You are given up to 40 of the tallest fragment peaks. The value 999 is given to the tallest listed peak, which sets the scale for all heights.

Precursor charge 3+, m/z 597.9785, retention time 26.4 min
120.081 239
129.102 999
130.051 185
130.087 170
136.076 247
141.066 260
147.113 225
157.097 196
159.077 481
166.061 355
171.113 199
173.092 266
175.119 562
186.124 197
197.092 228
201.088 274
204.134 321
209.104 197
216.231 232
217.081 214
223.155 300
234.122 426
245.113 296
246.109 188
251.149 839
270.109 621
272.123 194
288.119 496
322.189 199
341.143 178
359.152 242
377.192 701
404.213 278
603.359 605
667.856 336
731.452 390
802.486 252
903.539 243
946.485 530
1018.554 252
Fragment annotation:
  141.066 b2-H2O
  159.077 b2
  175.119 y1
  246.109 SSA internal
  270.109 b3-H2O
  288.119 b3
  341.143 b4-H2O
  359.152 b4
  603.359 y6
  667.856 y14++
  731.452 y7
  802.486 y8
  903.539 y9
  1018.554 y10
Assignment: ASEAVSSAADTAKGAATKR
How sure: very high
Mods: none; Elemental formula: C72H126N24O29; Calculated monoisotopic mass: 1790.9123 Da; Mass error: +0.8 ppm; Intensity explained: 38%; Cleavages seen: 10 of 18; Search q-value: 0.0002; Neutral mass: 1790.914 Da; Order not fixed by the main ion series: A1-S2, S6-A9, G14-K18

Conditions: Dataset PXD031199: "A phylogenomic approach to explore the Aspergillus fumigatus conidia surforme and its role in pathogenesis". Sample conditions: material: conidial surface peptides (trypsin shaving); medium: potato dextrose agar. The digesting enzyme was trypsin. For these measurements the instrument was Q Exactive HF.